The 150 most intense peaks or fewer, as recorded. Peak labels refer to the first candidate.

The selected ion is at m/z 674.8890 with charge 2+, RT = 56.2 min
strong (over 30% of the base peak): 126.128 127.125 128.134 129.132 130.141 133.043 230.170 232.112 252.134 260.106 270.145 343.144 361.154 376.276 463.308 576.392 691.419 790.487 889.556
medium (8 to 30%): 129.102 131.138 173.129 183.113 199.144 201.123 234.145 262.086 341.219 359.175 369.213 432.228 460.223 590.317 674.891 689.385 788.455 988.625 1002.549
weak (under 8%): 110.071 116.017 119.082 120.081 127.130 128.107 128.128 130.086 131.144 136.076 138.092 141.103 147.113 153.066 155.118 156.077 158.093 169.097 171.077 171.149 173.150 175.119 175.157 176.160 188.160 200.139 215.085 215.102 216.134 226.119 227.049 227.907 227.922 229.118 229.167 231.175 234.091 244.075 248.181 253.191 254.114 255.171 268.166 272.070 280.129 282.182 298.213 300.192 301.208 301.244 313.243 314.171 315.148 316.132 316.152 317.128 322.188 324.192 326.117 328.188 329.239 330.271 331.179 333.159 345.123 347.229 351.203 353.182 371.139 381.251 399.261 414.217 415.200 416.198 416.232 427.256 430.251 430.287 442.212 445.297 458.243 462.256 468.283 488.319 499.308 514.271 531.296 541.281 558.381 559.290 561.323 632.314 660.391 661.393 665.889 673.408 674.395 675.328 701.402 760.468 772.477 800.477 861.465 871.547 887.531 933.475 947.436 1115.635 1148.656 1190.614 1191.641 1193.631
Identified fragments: 376.28 (y1 +K(tmt)), 463.31 (y2 +S), 576.39 (y3 +I), 691.42 (y4 +D), 790.49 (y5 +V), 889.56 (y6 +V), 988.63 (y7 +V), 1148.66 (y8 +C(cam)), 201.12 (b2 +VT), 361.15 (b3 +C(cam)), 460.22 (b4 +V), 559.29 (b5 +V), 445.30 (y2-H2O), 558.38 (y3-H2O), 673.41 (y4-H2O), 772.48 (y5-H2O), 871.55 (y6-H2O), 183.11 (b2-H2O), 343.14 (b3-H2O), 442.21 (b4-H2O), 541.28 (b5-H2O), 173.13 (a2), 333.16 (a3), 432.23 (a4), 531.30 (a5), 665.89 (precursor-H2O(2+)), 674.89 (precursor(2+)), 171.15 (internal VV-CO), 199.14 (internal VV), 215.10 (internal VD), 229.12 (internal DI), 232.11 (internal C(cam)V-CO), 234.09 (internal TC(cam)-CO), 244.08 (internal TC(cam)-H2O), 260.11 (internal C(cam)V), 262.09 (internal TC(cam)), 298.21 (internal VVV), 314.17 (internal VVD), 316.15 (internal DIS), 328.19 (internal VDI), 359.18 (internal C(cam)VV), 427.26 (internal VVDI), 458.24 (internal C(cam)VVV), 133.04 (immonium C(cam)), 230.17 (cleaved tag), 126.13 (reporter), 127.13 (reporter), 127.13 (reporter), 128.13 (reporter), 128.13 (reporter), 129.13 (reporter), 130.14 (reporter), 131.14 (reporter), 131.14 (reporter), 231.18 (cleaved tag M+1)
What it could be: {"VTC(cam)VVVDISK(tmt)": "99%"}
Calculated monoisotopic mass: 1347.7635 Da | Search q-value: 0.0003 | Order not shown by the fragments: V1-T2

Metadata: Species sampled: Homo sapiens. Peptides were generated by digestion with trypsin. MS/MS fragmentation: HCD.